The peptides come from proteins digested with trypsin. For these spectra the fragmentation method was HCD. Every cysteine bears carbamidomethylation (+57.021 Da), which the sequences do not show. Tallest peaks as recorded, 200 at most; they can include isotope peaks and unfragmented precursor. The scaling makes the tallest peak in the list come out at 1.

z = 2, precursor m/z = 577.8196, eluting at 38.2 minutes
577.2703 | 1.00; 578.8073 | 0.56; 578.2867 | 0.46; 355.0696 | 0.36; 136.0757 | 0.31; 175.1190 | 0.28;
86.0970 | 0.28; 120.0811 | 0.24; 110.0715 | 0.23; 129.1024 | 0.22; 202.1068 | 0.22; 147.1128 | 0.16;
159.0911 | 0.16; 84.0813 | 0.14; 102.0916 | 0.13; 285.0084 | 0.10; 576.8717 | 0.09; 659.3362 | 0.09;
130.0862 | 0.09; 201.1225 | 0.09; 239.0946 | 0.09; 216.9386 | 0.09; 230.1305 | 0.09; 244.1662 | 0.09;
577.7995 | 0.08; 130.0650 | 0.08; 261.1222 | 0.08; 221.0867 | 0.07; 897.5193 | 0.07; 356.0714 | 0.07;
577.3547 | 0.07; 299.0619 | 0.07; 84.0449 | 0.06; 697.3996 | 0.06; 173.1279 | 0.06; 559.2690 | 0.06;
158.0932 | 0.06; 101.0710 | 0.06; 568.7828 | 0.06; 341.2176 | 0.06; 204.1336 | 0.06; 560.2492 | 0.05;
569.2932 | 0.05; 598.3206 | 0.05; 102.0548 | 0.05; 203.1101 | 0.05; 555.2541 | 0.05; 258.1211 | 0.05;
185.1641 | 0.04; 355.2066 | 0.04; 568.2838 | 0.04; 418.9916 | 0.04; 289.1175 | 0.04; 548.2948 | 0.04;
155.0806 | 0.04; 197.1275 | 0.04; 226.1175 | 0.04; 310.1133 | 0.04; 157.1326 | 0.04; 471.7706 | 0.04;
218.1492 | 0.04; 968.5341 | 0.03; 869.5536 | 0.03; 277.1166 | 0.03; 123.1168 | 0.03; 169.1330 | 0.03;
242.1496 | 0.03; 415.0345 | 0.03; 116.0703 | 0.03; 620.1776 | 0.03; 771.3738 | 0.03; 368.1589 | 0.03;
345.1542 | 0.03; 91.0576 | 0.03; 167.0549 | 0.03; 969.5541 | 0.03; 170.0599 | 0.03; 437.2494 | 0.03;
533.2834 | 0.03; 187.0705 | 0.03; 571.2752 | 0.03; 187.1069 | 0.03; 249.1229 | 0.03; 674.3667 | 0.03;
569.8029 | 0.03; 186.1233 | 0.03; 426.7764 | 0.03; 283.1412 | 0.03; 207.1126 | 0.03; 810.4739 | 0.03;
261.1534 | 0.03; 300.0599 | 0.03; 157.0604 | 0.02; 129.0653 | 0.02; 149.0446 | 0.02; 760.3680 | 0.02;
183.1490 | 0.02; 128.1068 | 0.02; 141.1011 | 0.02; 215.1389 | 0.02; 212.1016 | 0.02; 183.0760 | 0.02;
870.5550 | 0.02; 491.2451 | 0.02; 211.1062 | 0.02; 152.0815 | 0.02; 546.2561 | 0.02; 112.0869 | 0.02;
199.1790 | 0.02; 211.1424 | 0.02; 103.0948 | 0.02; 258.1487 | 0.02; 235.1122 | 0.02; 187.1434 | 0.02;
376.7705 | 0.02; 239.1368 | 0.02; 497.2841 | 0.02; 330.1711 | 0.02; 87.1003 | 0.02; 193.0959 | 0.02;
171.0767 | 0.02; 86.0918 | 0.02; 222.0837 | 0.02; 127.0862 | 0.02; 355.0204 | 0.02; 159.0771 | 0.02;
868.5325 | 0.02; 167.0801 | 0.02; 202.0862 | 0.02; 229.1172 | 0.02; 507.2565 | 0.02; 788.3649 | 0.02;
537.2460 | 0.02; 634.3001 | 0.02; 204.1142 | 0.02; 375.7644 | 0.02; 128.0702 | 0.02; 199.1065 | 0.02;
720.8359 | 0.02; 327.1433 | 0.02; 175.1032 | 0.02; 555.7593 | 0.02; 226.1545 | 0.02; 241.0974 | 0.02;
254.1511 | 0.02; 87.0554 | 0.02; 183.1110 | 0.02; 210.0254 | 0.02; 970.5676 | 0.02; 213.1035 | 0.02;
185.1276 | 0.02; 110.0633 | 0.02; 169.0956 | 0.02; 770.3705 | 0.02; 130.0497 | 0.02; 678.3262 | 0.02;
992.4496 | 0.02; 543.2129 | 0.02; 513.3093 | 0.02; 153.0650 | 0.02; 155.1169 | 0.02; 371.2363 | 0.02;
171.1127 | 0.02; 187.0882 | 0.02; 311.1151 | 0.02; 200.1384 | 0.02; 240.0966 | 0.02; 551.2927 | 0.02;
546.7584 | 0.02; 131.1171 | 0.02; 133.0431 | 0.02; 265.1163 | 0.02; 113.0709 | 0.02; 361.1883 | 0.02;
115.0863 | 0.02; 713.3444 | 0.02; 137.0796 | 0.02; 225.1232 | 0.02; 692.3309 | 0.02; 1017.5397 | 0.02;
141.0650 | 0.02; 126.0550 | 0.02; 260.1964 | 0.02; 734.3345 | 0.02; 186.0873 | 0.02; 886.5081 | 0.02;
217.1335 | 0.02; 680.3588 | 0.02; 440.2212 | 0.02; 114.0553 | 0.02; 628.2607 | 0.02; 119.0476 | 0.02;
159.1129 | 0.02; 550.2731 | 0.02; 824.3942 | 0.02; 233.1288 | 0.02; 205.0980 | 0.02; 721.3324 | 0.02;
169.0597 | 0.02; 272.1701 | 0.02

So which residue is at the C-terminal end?
Residue: lysine (K).

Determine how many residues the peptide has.
11 amino acid residues.

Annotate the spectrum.
84.0813 imm(K-NH3)
86.0970 imm(L/I)
87.1003 imm(L/I) M+1
110.0715 imm(H)
129.1024 y1-H2O
130.0862 y1-NH3
147.1128 y1
159.0911 imm(W)
200.1384 y2-H2O
201.1225 y2-NH3
218.1492 y2
230.1305 a2
258.1211 b2
327.1433 b3-H2O
345.1542 b3
355.2066 y3
440.2212 b4-H2O
497.2841 y5
569.2932 prec-NH3 2+
598.3206 y6
680.3588 y7-NH3
697.3996 y7
810.4739 y8
897.5193 y9
968.5341 y10

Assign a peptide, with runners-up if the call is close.
WASLVTAAHAK
Reliability: 0.99
Also possible: n/a

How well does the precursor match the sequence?
The calculated m/z comes out at 577.8195, for an error of +0.2 ppm.